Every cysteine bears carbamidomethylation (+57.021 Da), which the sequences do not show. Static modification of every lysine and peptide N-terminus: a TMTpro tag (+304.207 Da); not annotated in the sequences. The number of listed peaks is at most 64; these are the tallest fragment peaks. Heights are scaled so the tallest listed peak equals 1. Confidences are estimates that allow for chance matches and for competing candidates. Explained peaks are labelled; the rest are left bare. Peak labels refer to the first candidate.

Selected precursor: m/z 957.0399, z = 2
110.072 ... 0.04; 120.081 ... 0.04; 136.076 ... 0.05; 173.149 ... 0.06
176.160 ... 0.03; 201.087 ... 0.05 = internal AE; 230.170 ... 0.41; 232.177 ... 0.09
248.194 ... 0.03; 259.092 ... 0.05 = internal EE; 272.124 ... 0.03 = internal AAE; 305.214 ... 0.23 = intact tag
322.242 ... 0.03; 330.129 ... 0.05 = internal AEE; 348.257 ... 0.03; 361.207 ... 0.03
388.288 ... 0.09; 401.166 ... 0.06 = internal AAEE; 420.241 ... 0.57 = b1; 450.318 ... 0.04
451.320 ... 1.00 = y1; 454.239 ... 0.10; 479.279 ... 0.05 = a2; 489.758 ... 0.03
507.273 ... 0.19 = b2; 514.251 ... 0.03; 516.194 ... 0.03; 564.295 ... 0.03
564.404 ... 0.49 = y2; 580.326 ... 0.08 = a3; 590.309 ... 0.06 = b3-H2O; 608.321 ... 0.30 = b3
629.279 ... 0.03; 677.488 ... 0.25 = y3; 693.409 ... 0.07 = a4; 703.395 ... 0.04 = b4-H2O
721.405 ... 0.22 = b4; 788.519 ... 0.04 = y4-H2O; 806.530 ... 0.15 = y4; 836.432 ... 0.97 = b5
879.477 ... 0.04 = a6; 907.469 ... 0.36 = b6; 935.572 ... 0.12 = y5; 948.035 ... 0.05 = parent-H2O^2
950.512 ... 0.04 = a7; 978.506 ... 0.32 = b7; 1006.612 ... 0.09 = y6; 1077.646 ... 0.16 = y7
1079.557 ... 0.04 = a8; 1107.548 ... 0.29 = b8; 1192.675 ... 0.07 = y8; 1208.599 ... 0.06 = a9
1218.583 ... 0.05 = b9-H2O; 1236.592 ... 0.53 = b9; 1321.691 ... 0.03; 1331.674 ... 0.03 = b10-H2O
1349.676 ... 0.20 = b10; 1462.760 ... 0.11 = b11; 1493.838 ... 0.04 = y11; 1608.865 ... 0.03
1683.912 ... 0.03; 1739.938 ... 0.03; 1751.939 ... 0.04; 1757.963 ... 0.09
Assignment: DSTLDAAEEIIK
Match confidence: high, 99%
Close rivals: none
Modifications: only the fixed ones | Calculated monoisotopic mass: 1912.0650 Da | Protein: Kynurenine--oxoglutarate transaminase 3 (KYAT3, Q6YP21) | Position in protein: 436-447 | Measured neutral mass: 1912.065 Da | Order taken from the database: none

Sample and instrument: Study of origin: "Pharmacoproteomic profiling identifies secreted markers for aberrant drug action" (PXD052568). The sample analysed here came from Homo sapiens. Recorded for this sample: strain: HepaRG. Enzyme: trypsin.